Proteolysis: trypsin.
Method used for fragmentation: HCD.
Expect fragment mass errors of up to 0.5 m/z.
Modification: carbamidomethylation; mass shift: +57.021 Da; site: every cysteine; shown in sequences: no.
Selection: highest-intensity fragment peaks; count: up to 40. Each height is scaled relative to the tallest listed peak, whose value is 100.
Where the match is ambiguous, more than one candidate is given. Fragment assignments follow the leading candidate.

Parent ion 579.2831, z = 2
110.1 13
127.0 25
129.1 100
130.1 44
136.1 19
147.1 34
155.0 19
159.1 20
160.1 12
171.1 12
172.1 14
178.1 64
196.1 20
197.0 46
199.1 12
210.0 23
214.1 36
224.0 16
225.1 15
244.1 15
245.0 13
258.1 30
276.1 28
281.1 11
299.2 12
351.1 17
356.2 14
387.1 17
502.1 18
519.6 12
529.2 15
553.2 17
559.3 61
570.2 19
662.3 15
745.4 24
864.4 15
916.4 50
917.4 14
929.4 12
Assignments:
147.1: y_1
276.1: y_2
502.1: y_4
559.3: y_5
745.4: y_6
916.4: y_8
299.2: b_3
129.1: y_1-H2O
258.1: y_2-H2O
387.1: y_3-H2O
281.1: b_3-H2O
864.4: b_8-H2O
214.1: a_2
570.2: prec-H2O^2
159.1: immonium W
917.4: y_8+i
Peptide candidates: {"QLGNWGPEEK": "99%"}
Elemental formula: C51H76N14O17
Monoisotopic mass: 1156.5513 Da
Precursor error: +0.3 ppm
Cleavages seen: 7 of 9
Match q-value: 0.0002
Precursor neutral mass: 1156.552 Da
Residues the ladder does not order: Q1-L2, P7-E8